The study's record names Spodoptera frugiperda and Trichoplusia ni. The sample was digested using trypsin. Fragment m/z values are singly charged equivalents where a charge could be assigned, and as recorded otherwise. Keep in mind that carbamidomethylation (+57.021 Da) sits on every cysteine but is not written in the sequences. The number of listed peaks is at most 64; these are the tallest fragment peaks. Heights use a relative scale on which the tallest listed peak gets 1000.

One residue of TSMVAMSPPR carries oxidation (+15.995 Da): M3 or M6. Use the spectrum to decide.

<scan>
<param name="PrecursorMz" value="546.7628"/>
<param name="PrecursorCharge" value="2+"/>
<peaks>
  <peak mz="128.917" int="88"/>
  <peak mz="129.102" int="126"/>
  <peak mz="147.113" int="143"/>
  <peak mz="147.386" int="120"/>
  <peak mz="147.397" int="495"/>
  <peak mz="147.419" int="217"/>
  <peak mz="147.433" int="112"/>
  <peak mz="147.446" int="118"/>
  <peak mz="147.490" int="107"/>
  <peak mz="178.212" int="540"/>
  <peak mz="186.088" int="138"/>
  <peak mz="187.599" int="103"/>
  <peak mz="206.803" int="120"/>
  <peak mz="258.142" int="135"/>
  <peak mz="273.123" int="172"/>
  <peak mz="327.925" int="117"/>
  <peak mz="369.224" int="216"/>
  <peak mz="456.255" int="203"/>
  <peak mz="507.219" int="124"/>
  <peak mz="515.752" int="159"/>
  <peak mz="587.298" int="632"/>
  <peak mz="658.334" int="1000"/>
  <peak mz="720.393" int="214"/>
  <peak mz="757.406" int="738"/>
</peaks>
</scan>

Site assignment: M3 (TSM[+15.9949]VAMSPPR). The assignment to M3 agrees with y5 at 587.298, y6 at 658.334 and y7 at 757.406, while the assignment to M6 does not.

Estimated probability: 0.99
Ions assigned: 369.224: y3, 456.255: y4, 587.298: y5, 658.334: y6, 757.406: y7